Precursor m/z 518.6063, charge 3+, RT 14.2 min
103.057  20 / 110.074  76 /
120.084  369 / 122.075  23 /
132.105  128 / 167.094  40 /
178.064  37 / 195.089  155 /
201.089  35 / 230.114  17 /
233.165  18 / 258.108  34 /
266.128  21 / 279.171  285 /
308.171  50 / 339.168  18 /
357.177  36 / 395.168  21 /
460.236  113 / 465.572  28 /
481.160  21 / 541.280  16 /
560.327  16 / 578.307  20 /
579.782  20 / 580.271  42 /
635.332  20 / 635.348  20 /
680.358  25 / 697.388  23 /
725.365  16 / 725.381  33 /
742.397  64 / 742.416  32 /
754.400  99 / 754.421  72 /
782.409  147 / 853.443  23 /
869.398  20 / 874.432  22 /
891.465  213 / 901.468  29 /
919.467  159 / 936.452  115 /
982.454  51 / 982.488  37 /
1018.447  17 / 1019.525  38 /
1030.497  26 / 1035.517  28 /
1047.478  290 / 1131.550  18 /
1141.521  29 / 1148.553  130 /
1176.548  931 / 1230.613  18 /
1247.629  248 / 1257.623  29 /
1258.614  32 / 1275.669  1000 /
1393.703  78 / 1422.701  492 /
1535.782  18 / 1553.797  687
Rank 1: GHLNRGFHQEVFL [confident]
Modifications: none
Molecular formula: C71H104N22O18
Monoisotopic mass: 1552.7899 Da
Intensity explained: 54%
Protein match: 45 kDa calcium-binding protein (SDF4, Q9BRK5)
Position in protein: 71-83
Order not fixed by the main ion series: G1-H2, N4-R5, Q9-E10
Ion assignments: b10 1176.548, precursor 1553.797, b12 1422.701, y2 279.171, a8 891.465, b8 919.467, b2 195.089, b7 782.409, b8²⁺ 460.236, y6-H2O 754.400, imm(H) 110.074, b3 308.171, b10-NH3²⁺ 580.271, a2 167.094, int QEV 357.177, b11-NH3 1258.614, b8-H2O 901.468, b11-H2O 1257.623, b9-NH3 1030.497, y11²⁺ 680.358, int HQE 395.168, b10-H2O²⁺ 579.782, b6 635.332, b5 578.307, int QEV-H2O 339.168

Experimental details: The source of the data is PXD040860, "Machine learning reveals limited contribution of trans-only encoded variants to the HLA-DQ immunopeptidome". Species sampled: Homo sapiens. Sample conditions: run type: fraction series; strain: IHW09084; material: HLA-homozygous B lymphoblastoid cells; medium: RPMI with 15% fetal bovine serum and sodium pyruvate; extract: HLA-DQ-bound peptides (SPVL3 antibody affinity eluate); fraction: RP-HPLC fraction 21. Keep in mind that nobody digested this sample with a protease before measuring it. Note that the instrument was TripleTOF 5600.